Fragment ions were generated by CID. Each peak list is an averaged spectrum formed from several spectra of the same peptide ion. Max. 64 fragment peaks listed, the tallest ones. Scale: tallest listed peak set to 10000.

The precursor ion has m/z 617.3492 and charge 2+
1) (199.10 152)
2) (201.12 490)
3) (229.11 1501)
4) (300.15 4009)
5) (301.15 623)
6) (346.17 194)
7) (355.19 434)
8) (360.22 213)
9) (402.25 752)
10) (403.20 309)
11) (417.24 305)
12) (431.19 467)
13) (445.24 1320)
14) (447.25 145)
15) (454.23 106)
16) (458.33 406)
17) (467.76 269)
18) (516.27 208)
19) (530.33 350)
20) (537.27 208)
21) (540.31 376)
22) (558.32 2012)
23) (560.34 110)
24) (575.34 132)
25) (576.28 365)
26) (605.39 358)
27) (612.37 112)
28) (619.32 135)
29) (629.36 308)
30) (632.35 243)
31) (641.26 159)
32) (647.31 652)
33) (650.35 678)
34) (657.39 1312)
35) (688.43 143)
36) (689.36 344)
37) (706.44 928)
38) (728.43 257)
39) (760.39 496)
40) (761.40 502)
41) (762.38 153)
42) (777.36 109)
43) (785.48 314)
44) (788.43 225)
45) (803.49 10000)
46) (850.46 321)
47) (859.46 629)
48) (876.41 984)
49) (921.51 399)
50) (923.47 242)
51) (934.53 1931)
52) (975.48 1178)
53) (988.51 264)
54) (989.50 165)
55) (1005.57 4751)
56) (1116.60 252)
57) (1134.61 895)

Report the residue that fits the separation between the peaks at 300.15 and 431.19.
The gap amounts to 131.04; the matching residue is methionine (M) at residue mass 131.04.

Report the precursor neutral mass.
Mass (neutral) 1232.684 Da, computed as (m/z − 1.00728) × 2.

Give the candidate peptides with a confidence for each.
VEAMPTFVLVK (prob. 99%)

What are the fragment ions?
y(4)	458.33
y(5)	605.39
y(6)	706.44
y(7)	803.49
y(7)++	402.25
y(8)	934.53
y(8)++	467.76
y(9)	1005.57
y(10)	1134.61
b(2)	229.11
b(3)	300.15
b(4)	431.19
b(9)	988.51
y(6)-H2O	688.43
y(7)-H2O	785.48
y(10)-H2O	1116.60
a(2)	201.12
a(4)	403.20
int. PT	199.10
int. PTF	346.17
int. FVL	360.22
int. PTFV	445.24
int. PTFVL	558.32
int. PTFVLV	657.39
b(3) isotope	301.15
b(9) isotope	989.50